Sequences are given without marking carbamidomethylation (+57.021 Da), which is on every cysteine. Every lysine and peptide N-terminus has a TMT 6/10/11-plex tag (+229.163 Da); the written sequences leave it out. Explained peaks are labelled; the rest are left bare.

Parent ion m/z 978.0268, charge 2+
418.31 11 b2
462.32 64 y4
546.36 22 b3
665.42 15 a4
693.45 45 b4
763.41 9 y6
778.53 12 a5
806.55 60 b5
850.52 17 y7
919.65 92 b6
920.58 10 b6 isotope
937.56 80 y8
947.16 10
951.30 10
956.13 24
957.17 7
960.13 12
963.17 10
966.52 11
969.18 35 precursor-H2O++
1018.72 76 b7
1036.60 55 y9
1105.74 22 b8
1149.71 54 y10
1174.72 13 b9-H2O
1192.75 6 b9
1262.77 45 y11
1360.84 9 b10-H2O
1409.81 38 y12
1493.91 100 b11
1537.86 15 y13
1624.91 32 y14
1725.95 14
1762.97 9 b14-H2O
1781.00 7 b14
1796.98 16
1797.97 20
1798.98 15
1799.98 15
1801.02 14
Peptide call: TSQFLLVSSWDTSVR [near certain]
Mass error: +1.4 ppm | Backbone bonds with an ion: 11 of 14 | Source protein: Mitotic checkpoint protein BUB3 (BUB3, O43684) | Position in protein: 26-40 | Species: Homo sapiens | Neutral mass: 1954.039 Da | Cleavage: one end was not made by the enzyme

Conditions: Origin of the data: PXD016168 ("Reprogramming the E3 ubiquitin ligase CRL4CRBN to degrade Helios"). The origin of the sample is Homo sapiens. Digested with trypsin. Precursors were fragmented using CID; instrument: Orbitrap Fusion Lumos. Fragment masses are of low resolution, good to about 0.5 m/z.